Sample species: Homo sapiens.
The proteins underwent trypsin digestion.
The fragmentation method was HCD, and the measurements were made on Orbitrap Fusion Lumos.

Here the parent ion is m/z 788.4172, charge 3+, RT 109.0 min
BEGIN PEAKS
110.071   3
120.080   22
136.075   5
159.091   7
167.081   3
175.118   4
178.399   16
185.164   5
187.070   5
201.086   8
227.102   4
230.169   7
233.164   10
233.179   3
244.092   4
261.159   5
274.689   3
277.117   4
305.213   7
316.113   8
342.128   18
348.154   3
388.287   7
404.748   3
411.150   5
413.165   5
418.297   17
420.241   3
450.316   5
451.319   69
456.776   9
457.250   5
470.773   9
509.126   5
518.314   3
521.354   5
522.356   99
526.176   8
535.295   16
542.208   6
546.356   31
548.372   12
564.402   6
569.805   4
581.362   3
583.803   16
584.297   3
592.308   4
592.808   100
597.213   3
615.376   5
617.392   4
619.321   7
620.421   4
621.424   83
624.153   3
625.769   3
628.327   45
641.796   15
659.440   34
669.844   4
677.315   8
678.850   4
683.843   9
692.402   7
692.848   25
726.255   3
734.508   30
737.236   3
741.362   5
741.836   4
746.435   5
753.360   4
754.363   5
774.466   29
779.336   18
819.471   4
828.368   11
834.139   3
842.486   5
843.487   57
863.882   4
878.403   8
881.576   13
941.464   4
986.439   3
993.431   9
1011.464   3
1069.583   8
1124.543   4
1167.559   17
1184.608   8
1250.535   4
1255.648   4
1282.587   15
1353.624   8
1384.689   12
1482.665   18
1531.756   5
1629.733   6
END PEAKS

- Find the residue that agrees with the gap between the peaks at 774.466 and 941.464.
  Observed 166.998, residue mass 166.998, matched to serine (S) with phosphorylation.

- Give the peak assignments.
  451.32 y1, 522.36 y2, 621.42 y3, 734.51 y4, 881.58 y5, 418.30 b1, 546.36 b2, 659.44 b3, 774.47 b4, 941.46 b5, 1167.56 b7, 1282.59 b8, 1353.62 b9, 1482.67 b10, 1629.73 b11, 843.49 b5-H3PO4, 1069.58 b7-H3PO4, 1184.61 b8-H3PO4, 1255.65 b9-H3PO4, 1384.69 b10-H3PO4, 1531.76 b11-H3PO4, 187.07 int(DA), 201.09 int(AE), 227.10 int(PE), 233.16 int(FI-CO), 261.16 int(FI), 277.12 int(EF), 316.11 int(EDA), 342.13 int(PED), 348.15 int(AEF), 413.17 int(PEDA), 509.13 int(DS[Phospho]PE), 542.21 int(PEDAE), 120.08 immonium F, 305.21 tag ion

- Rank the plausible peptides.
  1. [TMTpro]-LQLDS[Phospho]PEDAEFIVAK[TMTpro] (99%)

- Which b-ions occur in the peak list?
  b1, b2, b3, b4, b5, b7, b8, b9, b10 and b11.